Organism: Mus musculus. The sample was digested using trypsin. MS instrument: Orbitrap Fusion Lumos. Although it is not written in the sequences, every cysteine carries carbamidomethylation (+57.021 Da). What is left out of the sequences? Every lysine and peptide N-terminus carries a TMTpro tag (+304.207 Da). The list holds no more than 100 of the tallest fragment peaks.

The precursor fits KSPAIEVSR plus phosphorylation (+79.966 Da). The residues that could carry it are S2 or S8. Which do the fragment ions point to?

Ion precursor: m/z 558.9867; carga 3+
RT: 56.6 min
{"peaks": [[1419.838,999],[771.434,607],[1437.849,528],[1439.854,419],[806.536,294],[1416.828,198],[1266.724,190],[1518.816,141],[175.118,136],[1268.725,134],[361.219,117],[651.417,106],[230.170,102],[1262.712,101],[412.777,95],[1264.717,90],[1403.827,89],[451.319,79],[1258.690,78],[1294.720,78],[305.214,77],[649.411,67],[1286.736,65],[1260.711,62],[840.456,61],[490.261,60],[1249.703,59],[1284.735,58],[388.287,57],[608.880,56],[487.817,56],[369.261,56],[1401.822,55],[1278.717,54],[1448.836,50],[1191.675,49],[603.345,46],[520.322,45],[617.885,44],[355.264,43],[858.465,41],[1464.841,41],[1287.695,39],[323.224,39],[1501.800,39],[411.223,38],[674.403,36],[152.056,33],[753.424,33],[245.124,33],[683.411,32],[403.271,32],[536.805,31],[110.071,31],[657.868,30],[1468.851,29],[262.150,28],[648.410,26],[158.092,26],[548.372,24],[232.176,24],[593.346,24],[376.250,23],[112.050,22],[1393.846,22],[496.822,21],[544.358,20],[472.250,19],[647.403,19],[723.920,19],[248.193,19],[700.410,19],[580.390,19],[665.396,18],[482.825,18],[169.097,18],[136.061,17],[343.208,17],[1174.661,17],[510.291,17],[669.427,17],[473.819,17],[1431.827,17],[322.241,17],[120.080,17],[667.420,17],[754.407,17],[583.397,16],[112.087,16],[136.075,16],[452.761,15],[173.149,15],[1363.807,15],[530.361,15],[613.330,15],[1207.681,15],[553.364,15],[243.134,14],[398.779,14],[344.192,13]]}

S2 carries the modification: KS(ph)PAIEVSR. Ion evidence (y3 at 361.219, y4 at 490.261 and y7 at 771.434) fits S2, not S8.

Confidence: 99%
Ion assignments:
m/z 771.43: y7
m/z 806.54: b2-H3PO4
m/z 175.12: y1
m/z 361.22: y3
m/z 305.21: whole tag
m/z 840.46: y8-H3PO4
m/z 490.26: y4
m/z 608.88: b6-H3PO4++
m/z 487.82: b4-H3PO4++
m/z 369.26: b1++
m/z 603.35: y5
m/z 411.22: int. PAIE
m/z 753.42: y7-H2O
m/z 245.12: y2-NH3
m/z 536.81: b4++
m/z 657.87: b6++
m/z 262.15: y2
m/z 158.09: y1-NH3
m/z 593.35: b5++
m/z 544.36: b5-H3PO4++
m/z 472.25: y4-H2O
m/z 343.21: y3-H2O
m/z 510.29: int. PAIEV
m/z 754.41: y7-NH3
m/z 112.09: immonium R-NH3
m/z 452.76: b2++
m/z 344.19: y3-NH3